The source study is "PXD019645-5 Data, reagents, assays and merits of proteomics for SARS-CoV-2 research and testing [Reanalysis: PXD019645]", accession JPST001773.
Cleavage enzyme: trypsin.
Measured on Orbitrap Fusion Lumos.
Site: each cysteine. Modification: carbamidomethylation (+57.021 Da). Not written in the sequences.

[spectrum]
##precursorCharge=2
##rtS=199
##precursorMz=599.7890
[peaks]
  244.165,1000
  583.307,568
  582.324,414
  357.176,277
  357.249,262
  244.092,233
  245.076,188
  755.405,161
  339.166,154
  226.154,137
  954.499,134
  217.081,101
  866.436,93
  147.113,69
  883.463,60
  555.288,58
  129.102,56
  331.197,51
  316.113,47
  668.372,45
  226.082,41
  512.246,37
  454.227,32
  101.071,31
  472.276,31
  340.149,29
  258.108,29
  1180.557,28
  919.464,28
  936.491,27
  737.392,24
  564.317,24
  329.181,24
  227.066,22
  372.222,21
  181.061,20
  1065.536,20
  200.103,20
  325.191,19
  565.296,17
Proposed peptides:
1. DEAQSLSHSPK (firm, 99%)
Chemical formula: C49H79N15O20; Theoretical neutral mass: 1197.5626 Da; Mass error: +0.7 ppm; Share of listed intensity explained: 51%; Observed mass: 1197.563 Da
Marked peaks: y2 at 244.165 | b2 at 245.076 | y7 at 755.405 | y2-H2O at 226.154 | y9 at 954.499 | a2 at 217.081 | y8-NH3 at 866.436 | y1 at 147.113 | y8 at 883.463 | y5 at 555.288 | y1-H2O at 129.102 | y3 at 331.197 | b3 at 316.113 | y6 at 668.372 | immonium Q at 101.071 | y9-H2O at 936.491 | y7-H2O at 737.392 | QSL internal at 329.181 | b2-H2O at 227.066 | y10-H2O at 1065.536 | AQ internal at 200.103